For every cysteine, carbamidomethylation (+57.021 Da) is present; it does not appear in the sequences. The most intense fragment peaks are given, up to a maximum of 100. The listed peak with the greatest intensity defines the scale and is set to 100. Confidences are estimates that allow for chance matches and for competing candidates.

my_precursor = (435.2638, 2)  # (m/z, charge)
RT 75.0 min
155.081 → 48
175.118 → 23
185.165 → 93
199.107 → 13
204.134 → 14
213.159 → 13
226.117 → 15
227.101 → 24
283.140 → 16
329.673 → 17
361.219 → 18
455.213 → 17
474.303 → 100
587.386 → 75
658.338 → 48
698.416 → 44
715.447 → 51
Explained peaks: 155.081 (b2); 175.118 (y1); 185.165 (int. LV-CO); 213.159 (int. LV); 226.117 (int. PQ); 283.140 (b3); 361.219 (y3); 474.303 (y4); 587.386 (y5); 698.416 (y6-NH3); 715.447 (y6)
Call: GPQLLVSR, probability 99%
Formula: C38H68N12O11
Cleavages seen: 5 of 7
Neutral mass: 868.513 Da
Order not shown by the fragments: G1-P2, V6-S7

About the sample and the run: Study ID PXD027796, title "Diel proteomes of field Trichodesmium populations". The protease here was trypsin. Measured on Q Exactive HF.